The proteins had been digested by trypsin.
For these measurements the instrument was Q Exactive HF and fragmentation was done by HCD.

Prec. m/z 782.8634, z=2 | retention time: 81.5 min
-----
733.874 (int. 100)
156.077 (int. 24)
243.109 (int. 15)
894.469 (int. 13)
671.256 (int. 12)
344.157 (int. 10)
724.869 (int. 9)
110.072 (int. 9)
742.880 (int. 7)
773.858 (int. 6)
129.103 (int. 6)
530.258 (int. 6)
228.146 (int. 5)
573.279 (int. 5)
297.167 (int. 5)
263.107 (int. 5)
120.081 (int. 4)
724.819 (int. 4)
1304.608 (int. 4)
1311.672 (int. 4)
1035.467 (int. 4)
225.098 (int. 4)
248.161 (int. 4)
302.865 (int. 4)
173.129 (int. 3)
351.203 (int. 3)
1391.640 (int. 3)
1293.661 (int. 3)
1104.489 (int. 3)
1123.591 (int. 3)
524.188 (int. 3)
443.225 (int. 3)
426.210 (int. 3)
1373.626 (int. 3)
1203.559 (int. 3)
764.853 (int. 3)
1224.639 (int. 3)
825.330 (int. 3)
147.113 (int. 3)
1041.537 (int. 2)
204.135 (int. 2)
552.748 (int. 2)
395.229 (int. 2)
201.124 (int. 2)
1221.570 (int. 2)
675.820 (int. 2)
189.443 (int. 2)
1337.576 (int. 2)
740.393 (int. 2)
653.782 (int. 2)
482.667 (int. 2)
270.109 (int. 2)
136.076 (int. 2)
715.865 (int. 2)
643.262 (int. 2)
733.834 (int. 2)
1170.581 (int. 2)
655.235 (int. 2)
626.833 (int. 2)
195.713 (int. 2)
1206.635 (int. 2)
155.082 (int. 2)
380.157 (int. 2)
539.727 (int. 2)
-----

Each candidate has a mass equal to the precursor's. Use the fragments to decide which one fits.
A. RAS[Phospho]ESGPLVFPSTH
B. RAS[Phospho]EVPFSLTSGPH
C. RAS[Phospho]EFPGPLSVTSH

Candidate C: RAS[Phospho]EFPGPLSVTSH.

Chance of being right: 99%
Fragment annotation:
- 156.077: y1 +H
- 243.109: y2 +S
- 344.157: y3 +T
- 443.225: y4 +V
- 530.258: y5 +S
- 740.393: y7 +PL
- 894.469: y9 +PG
- 1041.537: y10 +F
- 1170.581: y11 +E
- 1337.576: y12 +S[Phospho]
- 228.146: b2 +RA
- 524.188: b4 +S[Phospho]E
- 671.256: b5 +F
- 825.330: b7 +PG
- 1035.467: b9 +PL
- 1221.570: b11 +SV
- 225.098: y2-H2O
- 297.167: b3-H3PO4
- 426.210: b4-H3PO4
- 573.279: b5-H3PO4
- 1104.489: b10-H2O
- 552.748: b10-H2O^2
- 1123.591: b11-H3PO4
- 1203.559: b11-H2O
- 1224.639: b12-H3PO4
- 1304.608: b12-H2O
- 1311.672: b13-H3PO4
- 1391.640: b13-H2O
- 643.262: a5
- 733.874: prec-H3PO4^2
- 773.858: prec-H2O^2
- 155.082: internal PG
- 173.129: internal LS-CO
- 201.124: internal LS
- 110.072: H immonium
- 120.081: F immonium